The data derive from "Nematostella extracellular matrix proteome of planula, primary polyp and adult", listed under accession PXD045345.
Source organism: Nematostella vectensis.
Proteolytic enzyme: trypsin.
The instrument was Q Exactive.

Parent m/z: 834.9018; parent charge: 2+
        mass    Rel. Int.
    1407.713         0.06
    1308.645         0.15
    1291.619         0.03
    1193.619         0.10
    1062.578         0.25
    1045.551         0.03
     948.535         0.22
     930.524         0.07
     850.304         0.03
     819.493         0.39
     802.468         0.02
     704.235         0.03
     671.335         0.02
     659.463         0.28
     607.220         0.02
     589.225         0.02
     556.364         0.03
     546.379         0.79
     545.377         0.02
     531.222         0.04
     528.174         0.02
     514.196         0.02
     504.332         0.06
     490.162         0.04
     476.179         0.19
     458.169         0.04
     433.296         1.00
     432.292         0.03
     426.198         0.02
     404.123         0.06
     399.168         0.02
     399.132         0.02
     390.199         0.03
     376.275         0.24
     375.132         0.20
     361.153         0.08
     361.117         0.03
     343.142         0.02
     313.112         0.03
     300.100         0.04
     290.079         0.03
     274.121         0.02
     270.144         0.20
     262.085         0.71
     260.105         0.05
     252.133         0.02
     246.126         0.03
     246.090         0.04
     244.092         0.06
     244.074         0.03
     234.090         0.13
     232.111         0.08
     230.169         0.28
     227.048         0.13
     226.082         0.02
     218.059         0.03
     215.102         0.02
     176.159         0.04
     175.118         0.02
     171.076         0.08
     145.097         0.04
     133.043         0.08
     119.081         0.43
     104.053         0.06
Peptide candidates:
* TC[Carbamidomethyl]VDMNEC[Carbamidomethyl]ILGK[TMT6plex] | 99%
Share of listed intensity explained: 81% | Source protein: Uncharacterized protein (NEMVEDRAFT_v1g212, A7SBZ1) | Protein's organism: Nematostella vectensis
Peak identities: 376.275 -> y1, 433.296 -> y2, 546.379 -> y3, 659.463 -> y4, 819.493 -> y5, 948.535 -> y6, 1062.578 -> y7, 1193.619 -> y8, 1308.645 -> y9, 1407.713 -> y10, 262.085 -> b2, 361.153 -> b3, 476.179 -> b4, 607.220 -> b5, 850.304 -> b7, 802.468 -> y5-NH3, 930.524 -> y6-H2O, 1045.551 -> y7-NH3, 1291.619 -> y9-NH3, 244.074 -> b2-H2O, 343.142 -> b3-H2O, 458.169 -> b4-H2O, 704.235 -> b6-NH3, 234.090 -> a2, 215.102 -> int VD, 226.082 -> int NE-H2O, 232.111 -> int C[Carbamidomethyl]V-CO, 244.092 -> int NE, 246.090 -> int MN, 246.126 -> int C[Carbamidomethyl]I-CO, 260.105 -> int C[Carbamidomethyl]V, 274.121 -> int C[Carbamidomethyl]I, 290.079 -> int EC[Carbamidomethyl], 361.117 -> int DMN, 375.132 -> int C[Carbamidomethyl]VD, 404.123 -> int NEC[Carbamidomethyl], 490.162 -> int DMNE, 104.053 -> immonium M, 133.043 -> immonium C(cam), 230.169 -> whole tag